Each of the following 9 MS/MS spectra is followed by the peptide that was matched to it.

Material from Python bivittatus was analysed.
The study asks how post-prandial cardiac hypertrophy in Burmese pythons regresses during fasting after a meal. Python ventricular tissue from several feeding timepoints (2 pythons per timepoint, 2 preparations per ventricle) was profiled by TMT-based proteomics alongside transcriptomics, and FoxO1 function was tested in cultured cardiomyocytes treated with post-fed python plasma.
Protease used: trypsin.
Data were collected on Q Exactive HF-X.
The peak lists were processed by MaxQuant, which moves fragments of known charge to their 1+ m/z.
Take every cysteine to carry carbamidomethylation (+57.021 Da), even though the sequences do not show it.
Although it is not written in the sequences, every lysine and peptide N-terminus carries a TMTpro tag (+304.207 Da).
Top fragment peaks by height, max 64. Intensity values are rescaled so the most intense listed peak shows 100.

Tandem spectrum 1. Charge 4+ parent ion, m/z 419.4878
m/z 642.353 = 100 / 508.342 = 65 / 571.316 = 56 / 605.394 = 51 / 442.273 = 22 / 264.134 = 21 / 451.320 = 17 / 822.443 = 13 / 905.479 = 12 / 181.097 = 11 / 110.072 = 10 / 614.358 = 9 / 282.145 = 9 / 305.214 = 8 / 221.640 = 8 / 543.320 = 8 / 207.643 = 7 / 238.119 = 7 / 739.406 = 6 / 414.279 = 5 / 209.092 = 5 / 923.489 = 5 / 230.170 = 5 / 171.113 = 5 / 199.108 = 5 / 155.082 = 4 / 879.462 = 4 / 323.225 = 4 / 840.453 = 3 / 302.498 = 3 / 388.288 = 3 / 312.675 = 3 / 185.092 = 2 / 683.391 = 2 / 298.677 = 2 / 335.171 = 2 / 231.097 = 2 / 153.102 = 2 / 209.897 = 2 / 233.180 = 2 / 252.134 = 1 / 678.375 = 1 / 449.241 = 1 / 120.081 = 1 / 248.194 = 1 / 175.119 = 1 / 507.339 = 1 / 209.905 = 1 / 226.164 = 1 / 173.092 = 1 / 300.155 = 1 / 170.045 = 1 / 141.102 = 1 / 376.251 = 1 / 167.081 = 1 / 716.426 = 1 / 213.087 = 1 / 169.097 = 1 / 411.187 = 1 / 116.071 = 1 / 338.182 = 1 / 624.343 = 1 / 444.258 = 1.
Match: HEAPTTEPGK (firm, 99%)
Mods: only the fixed ones
Error: -0.8 ppm
Residues whose order the peaks leave open: T6-E7
Peak labels:
  110.072 immonium H
  141.102 AP-CO internal
  155.082 PG internal
  169.097 AP internal
  171.113 PT-CO internal
  181.097 PT-H2O internal
  199.108 PT internal
  213.087 TE-H2O internal
  221.640 b1++
  226.164 y1++
  231.097 TE internal
  282.145 PTT-H2O internal
  300.155 PTT internal
  305.214 intact tag
  312.675 b3-H2O++
  414.279 a1
  442.273 b1
  451.320 y1
  508.342 y2
  543.320 a2
  571.316 b2
  605.394 y3
  614.358 a3
  624.343 b3-H2O
  642.353 b3
  716.426 y4-H2O
  739.406 b4
  822.443 b5-H2O
  840.453 b5
  923.489 b6-H2O

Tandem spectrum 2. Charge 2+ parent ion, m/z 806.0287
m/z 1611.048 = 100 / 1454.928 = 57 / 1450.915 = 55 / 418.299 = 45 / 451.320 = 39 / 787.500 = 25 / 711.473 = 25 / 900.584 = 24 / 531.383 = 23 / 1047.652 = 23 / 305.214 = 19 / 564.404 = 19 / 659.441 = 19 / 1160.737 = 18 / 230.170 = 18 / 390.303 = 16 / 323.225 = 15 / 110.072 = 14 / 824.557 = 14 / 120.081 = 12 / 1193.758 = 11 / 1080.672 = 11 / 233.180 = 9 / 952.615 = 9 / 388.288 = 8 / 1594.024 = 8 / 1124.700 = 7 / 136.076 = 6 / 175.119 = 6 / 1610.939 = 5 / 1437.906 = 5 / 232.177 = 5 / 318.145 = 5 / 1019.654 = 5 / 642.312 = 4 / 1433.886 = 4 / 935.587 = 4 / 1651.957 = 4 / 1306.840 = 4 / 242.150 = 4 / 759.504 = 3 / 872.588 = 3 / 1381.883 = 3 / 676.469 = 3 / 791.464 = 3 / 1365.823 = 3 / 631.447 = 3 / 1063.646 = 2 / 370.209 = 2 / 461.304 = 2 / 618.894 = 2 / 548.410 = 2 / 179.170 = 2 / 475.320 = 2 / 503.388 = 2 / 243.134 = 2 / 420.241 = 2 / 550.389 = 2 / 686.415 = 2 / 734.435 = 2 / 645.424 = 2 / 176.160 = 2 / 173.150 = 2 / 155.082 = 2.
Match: LLQQLFLK (firm, 99%)
Mods: only the fixed ones
Error: +0.7 ppm
Residues whose order the peaks leave open: none
Peak labels:
  120.081 immonium F
  242.150 LQ internal
  305.214 intact tag
  370.209 LQQ internal
  390.303 a1
  418.299 b1
  451.320 y1
  503.388 a2
  531.383 b2
  564.404 y2
  631.447 a3
  659.441 b3
  711.473 y3
  759.504 a4
  787.500 b4
  824.557 y4
  872.588 a5
  900.584 b5
  935.587 y5-NH3
  952.615 y5
  1019.654 a6
  1047.652 b6
  1063.646 y6-NH3
  1080.672 y6
  1160.737 b7
  1193.758 y7
  1611.048 parent

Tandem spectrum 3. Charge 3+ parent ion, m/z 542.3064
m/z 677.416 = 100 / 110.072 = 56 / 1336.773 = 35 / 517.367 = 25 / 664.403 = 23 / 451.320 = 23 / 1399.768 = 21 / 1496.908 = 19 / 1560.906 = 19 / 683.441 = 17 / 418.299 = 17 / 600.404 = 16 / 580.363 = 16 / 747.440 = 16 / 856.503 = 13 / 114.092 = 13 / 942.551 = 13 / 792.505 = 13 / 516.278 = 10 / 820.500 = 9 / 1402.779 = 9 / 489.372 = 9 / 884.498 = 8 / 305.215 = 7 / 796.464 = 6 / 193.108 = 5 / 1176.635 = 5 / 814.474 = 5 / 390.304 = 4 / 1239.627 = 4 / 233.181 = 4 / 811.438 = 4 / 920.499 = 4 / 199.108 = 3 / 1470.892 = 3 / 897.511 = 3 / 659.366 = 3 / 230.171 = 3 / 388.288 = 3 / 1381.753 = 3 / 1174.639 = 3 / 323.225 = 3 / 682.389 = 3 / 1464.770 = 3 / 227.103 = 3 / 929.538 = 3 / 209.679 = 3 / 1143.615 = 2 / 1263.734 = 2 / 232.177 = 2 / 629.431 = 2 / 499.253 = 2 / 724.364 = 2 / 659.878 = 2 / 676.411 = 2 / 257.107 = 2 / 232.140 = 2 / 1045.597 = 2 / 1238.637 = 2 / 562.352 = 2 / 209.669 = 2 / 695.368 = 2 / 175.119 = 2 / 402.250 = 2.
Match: LVM[+15.9949]M[+15.9949]HPEK (firm, 99%)
Mods: oxidation on M3 and oxidation on M4
Error: +0.0 ppm
Residues whose order the peaks leave open: none
Peak labels:
  110.072 immonium H
  199.108 PE-CO internal
  227.103 PE internal
  305.215 intact tag
  390.304 a1
  418.299 b1
  451.320 y1
  489.372 a2
  517.367 b2
  562.352 y2-H2O
  580.363 y2
  600.404 b3-CH4SO
  664.403 b3
  677.416 y3
  747.440 b4-CH4SO
  796.464 y4-H2O
  811.438 b4
  814.474 y4
  884.498 b5-CH4SO
  897.511 y5-CH4SO
  1143.615 y7-CH4SO

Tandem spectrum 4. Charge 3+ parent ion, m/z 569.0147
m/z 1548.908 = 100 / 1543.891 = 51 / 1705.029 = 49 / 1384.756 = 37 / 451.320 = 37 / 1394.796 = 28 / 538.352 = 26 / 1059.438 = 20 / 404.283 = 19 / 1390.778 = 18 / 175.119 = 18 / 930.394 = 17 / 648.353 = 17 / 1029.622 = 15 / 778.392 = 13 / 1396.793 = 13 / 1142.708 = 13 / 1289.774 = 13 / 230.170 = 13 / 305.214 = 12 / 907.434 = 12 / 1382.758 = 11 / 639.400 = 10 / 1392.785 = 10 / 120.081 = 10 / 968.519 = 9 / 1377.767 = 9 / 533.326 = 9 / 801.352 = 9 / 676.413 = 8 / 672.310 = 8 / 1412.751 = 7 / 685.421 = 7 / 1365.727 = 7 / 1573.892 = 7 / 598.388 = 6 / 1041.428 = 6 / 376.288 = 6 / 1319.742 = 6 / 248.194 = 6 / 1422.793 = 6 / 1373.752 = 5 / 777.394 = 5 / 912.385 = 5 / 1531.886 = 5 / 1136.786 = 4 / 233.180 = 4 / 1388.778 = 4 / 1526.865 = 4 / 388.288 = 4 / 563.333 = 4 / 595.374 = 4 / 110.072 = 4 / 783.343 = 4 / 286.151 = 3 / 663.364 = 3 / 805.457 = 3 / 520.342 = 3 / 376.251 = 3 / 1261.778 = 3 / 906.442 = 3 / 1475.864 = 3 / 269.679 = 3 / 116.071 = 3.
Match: KYEIFLQR (good, 90%)
Mods: only the fixed ones
Error: +0.2 ppm
Residues whose order the peaks leave open: L6-Q7
Peak labels:
  120.081 immonium F
  175.119 y1
  286.151 y2-NH3
  305.214 intact tag
  563.333 y4
  676.413 y5
  805.457 y6
  968.519 y7
  1029.622 b3
  1142.708 b4
  1261.778 a5
  1289.774 b5
  1705.029 parent

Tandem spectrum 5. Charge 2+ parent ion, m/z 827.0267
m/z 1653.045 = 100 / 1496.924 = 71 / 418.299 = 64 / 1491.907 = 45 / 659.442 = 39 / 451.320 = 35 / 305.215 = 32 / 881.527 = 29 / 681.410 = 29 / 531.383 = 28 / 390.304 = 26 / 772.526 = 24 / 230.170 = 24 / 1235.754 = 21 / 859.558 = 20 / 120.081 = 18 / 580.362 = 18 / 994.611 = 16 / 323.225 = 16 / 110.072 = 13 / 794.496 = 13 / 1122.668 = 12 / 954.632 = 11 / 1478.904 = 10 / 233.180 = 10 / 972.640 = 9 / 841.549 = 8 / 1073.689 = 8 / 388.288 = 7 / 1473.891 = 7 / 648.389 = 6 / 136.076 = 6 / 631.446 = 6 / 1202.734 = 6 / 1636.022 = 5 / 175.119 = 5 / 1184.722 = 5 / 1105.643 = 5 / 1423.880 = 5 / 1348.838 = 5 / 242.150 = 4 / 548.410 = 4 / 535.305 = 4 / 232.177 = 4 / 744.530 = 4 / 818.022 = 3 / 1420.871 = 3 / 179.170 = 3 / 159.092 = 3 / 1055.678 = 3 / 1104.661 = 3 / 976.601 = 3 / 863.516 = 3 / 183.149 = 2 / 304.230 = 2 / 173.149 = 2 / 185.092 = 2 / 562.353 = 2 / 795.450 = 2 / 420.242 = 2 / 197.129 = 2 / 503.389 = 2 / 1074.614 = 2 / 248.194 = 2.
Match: ILQLSLTEK (firm, 99%)
Mods: only the fixed ones
Error: +1.1 ppm
Residues whose order the peaks leave open: none
Peak labels:
  242.150 LQ internal
  305.215 intact tag
  390.304 a1
  418.299 b1
  451.320 y1
  503.389 a2
  531.383 b2
  562.353 y2-H2O
  580.362 y2
  631.446 a3
  659.442 b3
  681.410 y3
  744.530 a4
  772.526 b4
  794.496 y4
  818.022 parent-H2O++
  841.549 b5-H2O
  859.558 b5
  863.516 y5-H2O
  881.527 y5
  954.632 b6-H2O
  972.640 b6
  976.601 y6-H2O
  994.611 y6
  1055.678 b7-H2O
  1073.689 b7
  1104.661 y7-H2O
  1105.643 y7-NH3
  1122.668 y7
  1184.722 b8-H2O
  1202.734 b8
  1235.754 y8
  1653.045 parent

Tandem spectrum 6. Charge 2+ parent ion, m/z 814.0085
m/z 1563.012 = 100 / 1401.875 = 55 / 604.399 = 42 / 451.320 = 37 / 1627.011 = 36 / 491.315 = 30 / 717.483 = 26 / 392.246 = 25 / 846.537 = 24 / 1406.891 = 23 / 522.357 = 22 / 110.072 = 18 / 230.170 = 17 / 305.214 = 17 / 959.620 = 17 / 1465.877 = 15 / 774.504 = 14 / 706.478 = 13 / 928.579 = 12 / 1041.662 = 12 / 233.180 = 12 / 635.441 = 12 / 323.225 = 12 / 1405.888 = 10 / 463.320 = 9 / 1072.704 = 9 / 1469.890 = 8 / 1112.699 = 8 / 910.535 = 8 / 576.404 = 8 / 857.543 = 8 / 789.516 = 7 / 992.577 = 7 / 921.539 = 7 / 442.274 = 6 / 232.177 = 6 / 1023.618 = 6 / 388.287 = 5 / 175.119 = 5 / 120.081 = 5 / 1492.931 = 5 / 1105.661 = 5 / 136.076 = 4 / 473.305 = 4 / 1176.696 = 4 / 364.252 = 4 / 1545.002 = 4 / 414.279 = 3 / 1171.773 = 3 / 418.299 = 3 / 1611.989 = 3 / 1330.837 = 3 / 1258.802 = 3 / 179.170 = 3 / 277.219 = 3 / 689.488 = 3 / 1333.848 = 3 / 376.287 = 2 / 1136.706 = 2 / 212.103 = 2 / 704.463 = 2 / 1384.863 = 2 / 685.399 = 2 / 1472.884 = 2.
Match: SVILGM[+15.9949]ALAK (firm, 99%)
Mods: oxidation on M6
Error: -0.7 ppm
Residues whose order the peaks leave open: none
Peak labels:
  305.214 intact tag
  364.252 a1
  392.246 b1
  451.320 y1
  463.320 a2
  473.305 b2-H2O
  491.315 b2
  522.357 y2
  576.404 a3
  604.399 b3
  635.441 y3
  689.488 a4
  706.478 y4
  717.483 b4
  774.504 b5
  789.516 y5-CH4SO
  846.537 y6-CH4SO
  857.543 b6-CH4SO
  910.535 y6
  921.539 b6
  928.579 b7-CH4SO
  959.620 y7-CH4SO
  992.577 b7
  1023.618 y7
  1041.662 b8-CH4SO
  1072.704 y8-CH4SO
  1105.661 b8
  1112.699 b9-CH4SO
  1136.706 y8
  1171.773 y9-CH4SO
  1176.696 b9
  1627.011 parent

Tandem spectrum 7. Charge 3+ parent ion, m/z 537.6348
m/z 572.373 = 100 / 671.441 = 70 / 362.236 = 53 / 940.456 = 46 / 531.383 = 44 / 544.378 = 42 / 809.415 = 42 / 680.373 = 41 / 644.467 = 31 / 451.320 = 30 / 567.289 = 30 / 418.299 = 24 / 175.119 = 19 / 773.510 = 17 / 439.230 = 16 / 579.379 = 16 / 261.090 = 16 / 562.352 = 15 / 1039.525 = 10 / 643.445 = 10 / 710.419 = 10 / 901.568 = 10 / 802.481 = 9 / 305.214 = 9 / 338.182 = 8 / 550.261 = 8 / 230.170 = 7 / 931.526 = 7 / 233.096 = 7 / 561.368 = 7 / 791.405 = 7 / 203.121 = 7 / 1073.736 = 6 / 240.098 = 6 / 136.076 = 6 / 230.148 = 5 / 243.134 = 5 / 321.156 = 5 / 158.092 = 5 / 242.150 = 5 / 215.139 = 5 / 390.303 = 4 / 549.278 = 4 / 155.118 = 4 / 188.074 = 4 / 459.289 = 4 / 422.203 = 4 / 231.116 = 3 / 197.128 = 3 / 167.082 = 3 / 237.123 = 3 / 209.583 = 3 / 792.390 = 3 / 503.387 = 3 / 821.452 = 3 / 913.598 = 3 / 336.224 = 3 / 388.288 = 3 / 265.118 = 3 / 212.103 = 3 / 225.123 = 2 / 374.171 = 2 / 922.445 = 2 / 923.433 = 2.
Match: GPIVMELQTYR (firm, 99%)
Mods: only the fixed ones
Error: +0.2 ppm
Residues whose order the peaks leave open: none
Peak labels:
  136.076 immonium Y
  158.092 y1-NH3
  175.119 y1
  203.121 VM-CO internal
  215.139 EL-CO internal
  225.123 EL-H2O internal
  231.116 VM internal
  233.096 ME-CO internal
  237.123 TY-CO internal
  242.150 LQ internal
  243.134 EL internal
  261.090 ME internal
  265.118 TY internal
  305.214 intact tag
  321.156 y2-NH3
  338.182 y2
  362.236 b1
  374.171 MEL internal
  422.203 y3-NH3
  439.230 y3
  459.289 b2
  544.378 a3
  549.278 y4-H2O
  550.261 y4-NH3
  567.289 y4
  572.373 b3
  643.445 a4
  671.441 b4
  680.373 y5
  791.405 y6-H2O
  792.390 y6-NH3
  802.481 b5
  809.415 y6
  922.445 y7-H2O
  923.433 y7-NH3
  931.526 b6
  940.456 y7
  1039.525 y8

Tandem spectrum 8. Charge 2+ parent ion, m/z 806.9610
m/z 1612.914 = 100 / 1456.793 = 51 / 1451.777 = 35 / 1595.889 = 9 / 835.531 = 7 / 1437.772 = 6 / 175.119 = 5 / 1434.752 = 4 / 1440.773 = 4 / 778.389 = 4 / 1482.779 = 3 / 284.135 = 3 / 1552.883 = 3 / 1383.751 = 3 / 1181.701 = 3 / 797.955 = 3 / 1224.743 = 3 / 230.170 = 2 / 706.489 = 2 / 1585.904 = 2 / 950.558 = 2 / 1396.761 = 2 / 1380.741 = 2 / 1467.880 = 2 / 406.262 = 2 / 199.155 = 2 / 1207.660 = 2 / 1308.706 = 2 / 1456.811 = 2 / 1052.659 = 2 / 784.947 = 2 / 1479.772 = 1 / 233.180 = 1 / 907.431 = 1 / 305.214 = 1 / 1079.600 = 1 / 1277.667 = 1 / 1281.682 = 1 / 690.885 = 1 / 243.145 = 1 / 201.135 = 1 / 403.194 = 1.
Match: TQEDEVKR (good, 90%)
Mods: only the fixed ones
Error: -0.2 ppm
Residues whose order the peaks leave open: V6-K7
Peak labels:
  175.119 y1
  305.214 intact tag
  406.262 b1
  706.489 y3
  778.389 b4
  797.955 parent-H2O++
  835.531 y4
  907.431 b5
  950.558 y5
  1079.600 y6
  1207.660 y7
  1612.914 parent

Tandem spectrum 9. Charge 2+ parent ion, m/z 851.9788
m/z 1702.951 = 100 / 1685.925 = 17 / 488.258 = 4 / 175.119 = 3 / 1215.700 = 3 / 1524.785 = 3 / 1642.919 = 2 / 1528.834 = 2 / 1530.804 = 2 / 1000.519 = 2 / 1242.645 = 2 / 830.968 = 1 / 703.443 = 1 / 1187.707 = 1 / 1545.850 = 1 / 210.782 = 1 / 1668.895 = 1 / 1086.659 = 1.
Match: RLEQALAEGQQR (good, 90%)
Mods: only the fixed ones
Error: -1.0 ppm
Residues whose order the peaks leave open: L2-E3, Q4-A7, G9-Q11
Peak labels:
  175.119 y1
  488.258 y4
  703.443 b3
  1000.519 y9
  1086.659 b7
  1187.707 a8
  1215.700 b8
  1242.645 y11
  1528.834 b11
  1702.951 parent